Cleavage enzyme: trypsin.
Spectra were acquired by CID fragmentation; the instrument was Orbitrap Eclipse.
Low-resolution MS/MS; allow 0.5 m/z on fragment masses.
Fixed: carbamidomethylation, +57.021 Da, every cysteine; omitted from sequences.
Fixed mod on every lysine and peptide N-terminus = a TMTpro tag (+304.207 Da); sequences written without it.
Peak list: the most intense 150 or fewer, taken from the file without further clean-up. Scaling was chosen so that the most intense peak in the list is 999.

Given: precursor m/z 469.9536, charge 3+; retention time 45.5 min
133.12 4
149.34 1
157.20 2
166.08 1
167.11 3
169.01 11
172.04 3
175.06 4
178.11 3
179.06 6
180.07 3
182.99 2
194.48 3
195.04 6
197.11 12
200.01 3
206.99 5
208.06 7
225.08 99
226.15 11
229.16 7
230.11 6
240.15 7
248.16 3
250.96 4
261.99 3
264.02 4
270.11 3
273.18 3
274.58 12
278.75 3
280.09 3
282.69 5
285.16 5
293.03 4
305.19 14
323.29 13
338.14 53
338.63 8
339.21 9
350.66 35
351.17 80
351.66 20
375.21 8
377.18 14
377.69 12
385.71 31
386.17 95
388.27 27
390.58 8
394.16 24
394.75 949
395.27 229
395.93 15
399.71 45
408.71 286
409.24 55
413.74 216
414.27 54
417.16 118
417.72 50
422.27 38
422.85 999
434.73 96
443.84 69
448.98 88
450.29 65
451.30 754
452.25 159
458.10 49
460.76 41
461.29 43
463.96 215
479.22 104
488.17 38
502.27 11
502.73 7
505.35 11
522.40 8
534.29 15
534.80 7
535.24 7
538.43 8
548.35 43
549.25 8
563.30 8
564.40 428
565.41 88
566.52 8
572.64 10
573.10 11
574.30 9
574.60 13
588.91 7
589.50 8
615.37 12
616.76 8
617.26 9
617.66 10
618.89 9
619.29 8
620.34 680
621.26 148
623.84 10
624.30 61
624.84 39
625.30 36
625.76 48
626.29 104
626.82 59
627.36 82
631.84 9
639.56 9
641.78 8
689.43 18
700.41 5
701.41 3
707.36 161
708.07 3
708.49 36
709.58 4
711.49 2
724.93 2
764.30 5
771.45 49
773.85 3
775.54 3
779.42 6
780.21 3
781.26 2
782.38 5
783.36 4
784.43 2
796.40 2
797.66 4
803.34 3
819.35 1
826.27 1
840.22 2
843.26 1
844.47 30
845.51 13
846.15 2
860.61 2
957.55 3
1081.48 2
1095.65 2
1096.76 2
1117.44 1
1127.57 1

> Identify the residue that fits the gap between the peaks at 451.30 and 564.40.
A gap of 113.10 fits leucine or isoleucine (L/I), residue mass 113.08.

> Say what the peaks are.
451.30,y1
564.40,y2
351.17,y3^2
394.75,y4^2
620.34,b3
707.36,b4
844.47,b5
422.85,b5^2
479.22,b6^2
771.45,y4-NH3
385.71,y4-H2O^2
413.74,b5-H2O^2
463.96,precursor-H2O^3
565.41,y2 13C
621.26,b3 13C
845.51,b5 13C

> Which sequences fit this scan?
TVDSHIK - very high, 99%

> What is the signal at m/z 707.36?
m/z 707.36, ion b4, the first 4 residues (TVDS), charge 1+.

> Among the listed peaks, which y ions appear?
y1, y2, y3 and y4.